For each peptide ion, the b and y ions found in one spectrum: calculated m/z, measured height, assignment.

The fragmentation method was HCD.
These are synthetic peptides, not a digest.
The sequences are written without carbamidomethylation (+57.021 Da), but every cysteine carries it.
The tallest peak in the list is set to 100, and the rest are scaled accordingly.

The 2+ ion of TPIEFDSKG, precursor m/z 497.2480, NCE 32
<peaks>
199.108 = 51 = b2
204.134 = 31 = y2
291.166 = 88 = y3
312.192 = 24 = b3
398.198 = 2 = y7^2+
406.193 = 20 = y4
441.234 = 26 = b4
446.724 = 100 = y8^2+
553.262 = 50 = y5
588.303 = 6 = b5
682.304 = 94 = y6
703.330 = 18 = b6
790.362 = 3 = b7
795.388 = 70 = y7
892.441 = 15 = y8
</peaks>

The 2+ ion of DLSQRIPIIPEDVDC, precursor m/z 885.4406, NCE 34
<peaks>
179.048 = 41 = y1
229.118 = 5 = b2
294.075 = 62 = y2
316.150 = 2 = b3
393.144 = 5 = y3
405.727 = 4 = b7^2+
462.269 = 2 = b8^2+
508.171 = 5 = y4
600.310 = 43 = b5
637.213 = 2 = y5
713.394 = 22 = b6
734.266 = 74 = y6
810.447 = 3 = b7
847.350 = 9 = y7
923.531 = 43 = b8
1036.615 = 100 = b9
1057.487 = 2 = y9
1262.710 = 7 = b11
1326.672 = 2 = y11
1377.737 = 34 = b12
1476.806 = 4 = b13
1591.833 = 6 = b14
</peaks>

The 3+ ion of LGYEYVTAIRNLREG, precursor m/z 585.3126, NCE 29
<peaks>
171.113 = 8 = b2
334.176 = 5 = b3
463.219 = 2 = b4
464.770 = 2 = y8^2+
515.294 = 10 = y9^2+
564.828 = 19 = y10^2+
646.359 = 66 = y11^2+
710.881 = 56 = y12^2+
792.412 = 43 = y13^2+
820.923 = 100 = y14^2+
</peaks>

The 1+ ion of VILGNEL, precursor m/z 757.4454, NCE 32
<peaks>
132.102 = 2 = y1
213.160 = 100 = b2
261.145 = 12 = y2
326.244 = 15 = b3
375.187 = 14 = y3
383.265 = 10 = b4
432.209 = 12 = y4
497.308 = 8 = b5
545.293 = 38 = y5
626.351 = 18 = b6
658.377 = 2 = y6
</peaks>

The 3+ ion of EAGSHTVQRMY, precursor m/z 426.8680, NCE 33
<peaks>
182.081 = 24 = y1
201.087 = 3 = b2
313.122 = 4 = y2
467.732 = 37 = y7^2+
469.223 = 24 = y3
511.248 = 10 = y8^2+
539.759 = 46 = y9^2+
575.277 = 11 = y10^2+
597.281 = 78 = y4
696.350 = 58 = y5
797.397 = 100 = y6
934.456 = 4 = y7
</peaks>

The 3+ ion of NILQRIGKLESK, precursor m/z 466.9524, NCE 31
<peaks>
147.113 = 5 = y1
228.134 = 11 = b2
234.145 = 15 = y2
341.218 = 1 = b3
363.187 = 2 = y3
398.245 = 2 = b7^2+
465.790 = 3 = y8^2+
476.271 = 3 = y4
529.819 = 18 = y9^2+
583.356 = 2 = b10^2+
586.362 = 100 = y10^2+
642.904 = 7 = y11^2+
661.388 = 2 = y6
</peaks>

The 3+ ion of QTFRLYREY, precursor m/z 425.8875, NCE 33
<peaks>
182.081 = 18 = y1
405.219 = 5 = b6^2+
450.240 = 62 = y6^2+
467.225 = 51 = y3
523.775 = 100 = y7^2+
547.791 = 5 = b8^2+
574.298 = 61 = y8^2+
630.288 = 92 = y4
743.372 = 39 = y5
809.430 = 4 = b6
</peaks>

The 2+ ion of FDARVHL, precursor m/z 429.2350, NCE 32
<peaks>
132.102 = 29 = y1
263.103 = 13 = b2
269.161 = 23 = y2
298.187 = 76 = y5^2+
355.701 = 10 = y6^2+
363.688 = 20 = b6^2+
490.241 = 27 = b4
524.330 = 7 = y4
589.309 = 21 = b5
595.367 = 57 = y5
710.394 = 100 = y6
726.368 = 26 = b6
</peaks>

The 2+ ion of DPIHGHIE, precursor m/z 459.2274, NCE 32
<peaks>
148.060 = 38 = y1
213.087 = 47 = b2
261.145 = 32 = y2
296.646 = 25 = y5^2+
326.171 = 8 = b3
329.159 = 18 = b6^2+
398.203 = 44 = y3
401.714 = 41 = y7^2+
455.225 = 47 = y4
463.230 = 18 = b4
520.251 = 12 = b5
592.284 = 100 = y5
657.310 = 72 = b6
705.368 = 26 = y6
</peaks>

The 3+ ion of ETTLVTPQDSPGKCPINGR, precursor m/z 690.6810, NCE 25
<peaks>
175.119 = 2 = y1
231.098 = 3 = b2
332.145 = 5 = b3
445.229 = 4 = b4
543.280 = 5 = y10^2+
544.298 = 2 = b5
556.320 = 2 = y5
664.822 = 2 = y12^2+
713.349 = 70 = y13^2+
716.351 = 4 = y6
763.873 = 100 = y14^2+
806.388 = 1 = b15^2+
813.407 = 70 = y15^2+
869.949 = 25 = y16^2+
870.457 = 9 = b8
920.473 = 23 = y17^2+
998.520 = 4 = y9
1085.552 = 3 = y10
1200.579 = 2 = y11
</peaks>

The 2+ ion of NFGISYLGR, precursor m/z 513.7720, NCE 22
<peaks>
232.140 = 5 = y2
262.119 = 44 = b2
319.140 = 29 = b3
345.224 = 4 = y3
432.224 = 14 = b4
456.751 = 11 = y8^2+
508.288 = 11 = y4
519.256 = 2 = b5
595.320 = 66 = y5
708.404 = 14 = y6
765.425 = 100 = y7
912.494 = 1 = y8
</peaks>

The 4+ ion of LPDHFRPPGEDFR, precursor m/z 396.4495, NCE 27
<peaks>
175.119 = 6 = y1
322.187 = 100 = y2
360.669 = 1 = y6^2+
409.196 = 6 = y7^2+
419.876 = 57 = y10^3+
437.214 = 6 = y3
458.218 = 20 = y11^3+
470.226 = 2 = b12^3+
487.246 = 8 = y8^2+
490.569 = 93 = y12^3+
509.267 = 2 = b9^2+
560.780 = 43 = y9^2+
566.257 = 9 = y4
623.278 = 4 = y5
629.310 = 56 = y10^2+
686.823 = 42 = y11^2+
720.331 = 4 = y6
817.384 = 8 = y7
</peaks>

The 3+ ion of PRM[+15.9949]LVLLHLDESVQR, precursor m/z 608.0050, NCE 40
<peaks>
175.119 = 60 = y1
254.161 = 15 = b2
257.644 = 7 = b4^2+
303.178 = 10 = y2
307.178 = 10 = b5^2+
363.720 = 5 = b6^2+
401.197 = 4 = b3
402.246 = 7 = y3
488.792 = 5 = b8^2+
489.278 = 41 = y4
492.249 = 33 = y8^2+
514.281 = 14 = b4
548.791 = 2 = y9^2+
602.847 = 5 = b10^2+
613.349 = 27 = b5
618.321 = 74 = y5
654.867 = 1 = y11^2+
667.368 = 1 = b11^2+
711.409 = 2 = y12^2+
726.433 = 34 = b6
733.348 = 100 = y6
839.517 = 36 = b7
846.432 = 87 = y7
983.490 = 26 = y8
1096.575 = 6 = y9
1209.659 = 2 = y10
</peaks>

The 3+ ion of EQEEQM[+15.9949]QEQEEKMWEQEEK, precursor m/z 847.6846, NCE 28
<peaks>
147.113 = 6 = y1
258.108 = 32 = b2
276.155 = 11 = y2
387.151 = 14 = b3
405.198 = 5 = y3
424.693 = 3 = y6^2+
516.194 = 7 = b4
533.257 = 12 = y4
554.261 = 16 = y8^2+
618.782 = 21 = y9^2+
644.252 = 3 = b5
662.299 = 18 = y5
683.303 = 23 = y10^2+
747.332 = 35 = y11^2+
791.288 = 6 = b6
811.854 = 40 = y12^2+
848.378 = 98 = y6
875.883 = 49 = y13^2+
940.377 = 6 = b14^2+
949.401 = 100 = y14^2+
979.419 = 21 = y7
1004.899 = 51 = b15^2+
1013.430 = 66 = y15^2+
1068.928 = 19 = b16^2+
1077.951 = 59 = y16^2+
1107.514 = 3 = y8
1142.473 = 86 = y17^2+
1236.557 = 6 = y9
1493.658 = 3 = y11
</peaks>